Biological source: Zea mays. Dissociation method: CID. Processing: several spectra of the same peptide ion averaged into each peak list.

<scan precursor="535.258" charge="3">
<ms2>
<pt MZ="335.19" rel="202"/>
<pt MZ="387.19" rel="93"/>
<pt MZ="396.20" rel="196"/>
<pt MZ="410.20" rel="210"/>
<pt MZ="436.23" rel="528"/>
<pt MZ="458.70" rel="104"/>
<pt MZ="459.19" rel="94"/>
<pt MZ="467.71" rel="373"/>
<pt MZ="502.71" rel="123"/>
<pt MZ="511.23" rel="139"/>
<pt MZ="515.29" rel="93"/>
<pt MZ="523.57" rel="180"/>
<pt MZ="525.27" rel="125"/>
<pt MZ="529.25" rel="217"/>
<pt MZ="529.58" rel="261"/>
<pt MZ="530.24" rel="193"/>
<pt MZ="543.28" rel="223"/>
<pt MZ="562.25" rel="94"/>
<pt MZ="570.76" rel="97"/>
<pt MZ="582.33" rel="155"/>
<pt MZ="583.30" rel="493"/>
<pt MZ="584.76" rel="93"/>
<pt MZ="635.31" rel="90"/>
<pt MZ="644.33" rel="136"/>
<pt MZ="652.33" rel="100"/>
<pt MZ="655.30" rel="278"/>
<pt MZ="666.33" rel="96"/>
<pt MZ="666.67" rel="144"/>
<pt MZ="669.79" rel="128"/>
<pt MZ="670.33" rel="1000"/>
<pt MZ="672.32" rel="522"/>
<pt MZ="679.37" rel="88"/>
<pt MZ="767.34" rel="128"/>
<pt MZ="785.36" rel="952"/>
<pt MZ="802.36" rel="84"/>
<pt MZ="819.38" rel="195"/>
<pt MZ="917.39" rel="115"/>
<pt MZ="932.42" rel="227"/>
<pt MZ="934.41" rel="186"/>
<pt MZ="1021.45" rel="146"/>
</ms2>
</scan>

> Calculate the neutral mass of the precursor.
By the relation M = (m/z − 1.00728) × 3, M is 1602.752 Da.

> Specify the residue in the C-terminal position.
Lysine, i.e. K.

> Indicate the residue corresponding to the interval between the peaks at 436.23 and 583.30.
It works out to 147.07, which fits phenylalanine (F) (residue mass 147.07).

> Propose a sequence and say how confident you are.
KREEEFDSFTSTK
How sure: very high

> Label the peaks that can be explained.
670.33 → y6
785.36 → y7
436.23 → y4
672.32 → b5
583.30 → y5
467.71 → b7²⁺
655.30 → b5-NH3
529.58 → precursor-NH3³⁺
932.42 → y8
543.28 → b4
529.25 → precursor-H2O³⁺
410.20 → b6²⁺
335.19 → y3
819.38 → b6
934.41 → b7
1021.45 → b8
511.23 → b8²⁺
644.33 → a5
669.79 → b11-H2O²⁺
767.34 → y7-H2O
525.27 → b4-H2O
502.71 → b8-NH3²⁺
917.39 → b7-NH3
458.70 → b7-H2O²⁺
652.33 → y6-H2O
459.19 → b7-NH3²⁺
515.29 → a4
584.76 → b9²⁺
802.36 → b6-NH3

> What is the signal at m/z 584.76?
m/z 584.76 is assigned as b9²⁺, that is, the first 9 residues (KREEEFDSF), charge 2+.

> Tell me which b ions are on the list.
b4, b5, b6, b7, b8 and b9.

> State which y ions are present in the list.
y3, y4, y5, y6, y7 and y8.

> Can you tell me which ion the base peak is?
At m/z 670.33: y6, corresponding to the last 6 residues (SFTSTK), charge 1+.